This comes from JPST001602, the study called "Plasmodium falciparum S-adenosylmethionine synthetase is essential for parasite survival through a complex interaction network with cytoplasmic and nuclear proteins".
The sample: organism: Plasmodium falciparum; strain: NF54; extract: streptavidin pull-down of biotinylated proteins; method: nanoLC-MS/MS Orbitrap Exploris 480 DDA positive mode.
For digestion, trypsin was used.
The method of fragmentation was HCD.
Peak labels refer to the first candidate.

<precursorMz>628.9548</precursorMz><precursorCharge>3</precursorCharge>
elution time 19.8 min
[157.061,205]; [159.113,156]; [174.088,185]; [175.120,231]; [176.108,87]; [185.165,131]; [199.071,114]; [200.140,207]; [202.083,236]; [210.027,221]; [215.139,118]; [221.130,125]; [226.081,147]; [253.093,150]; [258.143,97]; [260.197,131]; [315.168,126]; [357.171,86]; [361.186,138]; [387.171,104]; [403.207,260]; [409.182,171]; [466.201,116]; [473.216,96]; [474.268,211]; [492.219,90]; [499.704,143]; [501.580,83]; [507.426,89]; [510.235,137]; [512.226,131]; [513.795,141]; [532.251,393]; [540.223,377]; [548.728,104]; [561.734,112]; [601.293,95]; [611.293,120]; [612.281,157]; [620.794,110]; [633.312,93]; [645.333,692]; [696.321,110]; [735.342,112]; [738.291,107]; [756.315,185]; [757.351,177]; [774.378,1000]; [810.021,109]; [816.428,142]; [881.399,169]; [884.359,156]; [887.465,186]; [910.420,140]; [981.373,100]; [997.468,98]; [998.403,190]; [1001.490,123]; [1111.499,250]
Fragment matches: {"y1+ +R": 175.120, "y3+ +NN": 403.207, "y4+ +E": 532.251, "y5+ +I": 645.333, "y6+ +E": 774.378, "y7+ +I": 887.465, "b5+": 540.223, "b8+ +SEQ": 884.359, "b9+ +N": 998.403, "b9++": 499.704, "b10+ +I": 1111.499, "y6-NH3+": 757.351, "y10-H2O++": 620.794, "b7-H2O+": 738.291, "b9-NH3+": 981.373, "int(HD)": 253.093, "int(GHDV)": 409.182}
Ranked matches:
- MGHDVSEQNIEIENNR 0.99
Mods: none; Precursor mass error: -0.3 ppm; Explained intensity: 46%; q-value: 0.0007